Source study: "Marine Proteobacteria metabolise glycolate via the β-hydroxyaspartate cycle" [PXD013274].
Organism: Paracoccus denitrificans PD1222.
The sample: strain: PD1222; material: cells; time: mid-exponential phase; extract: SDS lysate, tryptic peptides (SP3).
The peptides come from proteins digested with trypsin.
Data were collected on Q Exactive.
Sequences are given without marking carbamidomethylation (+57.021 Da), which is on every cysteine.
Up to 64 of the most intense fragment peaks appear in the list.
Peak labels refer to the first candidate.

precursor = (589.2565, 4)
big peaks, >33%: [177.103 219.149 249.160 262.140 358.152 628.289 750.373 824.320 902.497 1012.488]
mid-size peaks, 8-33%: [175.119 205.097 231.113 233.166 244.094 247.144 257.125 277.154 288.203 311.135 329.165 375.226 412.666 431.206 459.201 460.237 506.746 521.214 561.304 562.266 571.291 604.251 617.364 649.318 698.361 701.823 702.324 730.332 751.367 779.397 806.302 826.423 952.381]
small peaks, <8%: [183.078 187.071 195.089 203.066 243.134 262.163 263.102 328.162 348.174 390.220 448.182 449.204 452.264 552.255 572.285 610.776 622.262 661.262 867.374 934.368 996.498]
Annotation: 262.140 y2, 375.226 y3, 561.304 y4, 698.361 y5, 826.423 y6, 1012.488 y8, 506.746 y8++, 628.289 y10++, 701.823 y11++, 730.332 y12++, 358.152 b3, 521.214 b4, 622.262 b5, 824.320 b7, 412.666 b7++, 448.182 b8++, 952.381 b9, 562.266 y9-NH3++, 604.251 b5-H2O, 934.368 b9-H2O, 244.094 DAG internal, 459.201 GHYT internal, 552.255 HWLD internal, 702.324 y11++ isotope
Candidate: YGHYTSDAGFDQGEQHWLDK (very high, 99%)
Mods: none | Calculated monoisotopic mass: 2353.0036 Da | Intensity explained: 40% | Bond coverage: 13 of 19 | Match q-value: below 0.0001 | Protein match: Poly(R)-hydroxyalkanoic acid synthase, class I (Pden_0958, A1B0M5) | Taxon: Paracoccus denitrificans | Observed mass: 2352.997 Da | Residues whose order the peaks leave open: Y1-H3, S6-D7, D11-Q12, G13-E14, D19-K20